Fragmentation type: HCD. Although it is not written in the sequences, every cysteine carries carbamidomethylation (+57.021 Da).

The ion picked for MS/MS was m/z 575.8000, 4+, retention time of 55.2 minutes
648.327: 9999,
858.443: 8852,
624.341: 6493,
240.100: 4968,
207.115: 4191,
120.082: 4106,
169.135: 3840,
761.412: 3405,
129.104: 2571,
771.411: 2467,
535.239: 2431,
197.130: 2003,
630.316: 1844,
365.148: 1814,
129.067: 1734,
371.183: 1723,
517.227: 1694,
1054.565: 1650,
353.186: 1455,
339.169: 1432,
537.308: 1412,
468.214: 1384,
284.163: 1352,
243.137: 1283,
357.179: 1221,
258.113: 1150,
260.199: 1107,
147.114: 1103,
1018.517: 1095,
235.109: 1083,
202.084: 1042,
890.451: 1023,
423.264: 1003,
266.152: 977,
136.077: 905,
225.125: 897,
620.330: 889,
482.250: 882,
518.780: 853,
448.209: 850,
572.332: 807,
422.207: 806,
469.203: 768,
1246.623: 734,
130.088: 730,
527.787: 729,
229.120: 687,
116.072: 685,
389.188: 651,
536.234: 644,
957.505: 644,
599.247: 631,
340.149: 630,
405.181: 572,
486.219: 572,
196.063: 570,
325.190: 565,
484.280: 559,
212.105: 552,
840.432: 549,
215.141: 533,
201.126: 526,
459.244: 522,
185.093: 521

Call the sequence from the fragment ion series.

Precursor neutral mass is 2299.171 Da (m/z 575.8000, charge state 4+).

y ladder as read from the C-terminus, with water plus a proton (19.018) as the base:
y1 147.114: +128.096 = K
y2 260.199: +113.085 = L/I
y3 423.264: +163.065 = Y
y4 537.308: +114.044 = N
y5 624.341: +87.033 = S
y6 771.411: +147.070 = F
y7 858.443: +87.032 = S
y8 957.505: +99.062 = V
y9 1054.565: +97.060 = P
From: last y ion; to: whole peptide (MH+); difference: 1245.61 = residues left unassigned

b-ion series, N-terminus onward, starting at 1.007 (a proton):
b? 448.209: +447.202 = residues left unassigned
b? 535.239: +87.030 = S
b? 648.327: +113.088 = L/I
b? 761.412: +113.085 = L/I
b? 890.451: +129.039 = E
b? 1018.517: +128.066 = Q
b? 1246.623: +228.106 = maybe D + L/I, or E + V, or M + P; order not shown

Putting the steps together: (447.202 Da)SLLEQ(228.106 Da)PVSFSNYLK. This is not a full sequence. L is written for L/I.

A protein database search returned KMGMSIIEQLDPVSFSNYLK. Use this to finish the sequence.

KMGM weighs 447.197, for the gap of 447.202.
LD weighs 228.111, for the gap of 228.106.
Whole peptide: calculated 2299.159 Da, measured 2299.171.

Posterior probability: 0.99
Interpreted peaks: imm F at 120.082, y1-H2O at 129.104, y1-NH3 at 130.088, imm Y at 136.077, y1 at 147.114, PV-CO internal at 169.135, PV internal at 197.130, SI internal at 201.126, SN internal at 202.084, SF-CO internal at 207.115, IE-CO internal at 215.141, IE-H2O internal at 225.125, LD internal at 229.120, SF internal at 235.109, EQ-H2O internal at 240.100, IE internal at 243.137, EQ internal at 258.113, y2 at 260.199, PVS-H2O internal at 266.152, PVS internal at 284.163, QLD internal at 357.179, SNY internal at 365.148, GMSI internal at 389.188, y3 at 423.264, b4 at 448.209, IIEQ internal at 484.280, b5-H2O at 517.227, y9-H2O(2+) at 518.780, y9(2+) at 527.787, b5 at 535.239, y4 at 537.308, a6 at 620.330, y5 at 624.341, b6-H2O at 630.316, b6 at 648.327, b7 at 761.412, y6 at 771.411, y7-H2O at 840.432, y7 at 858.443, b8 at 890.451, y8 at 957.505, b9 at 1018.517, y9 at 1054.565, b11 at 1246.623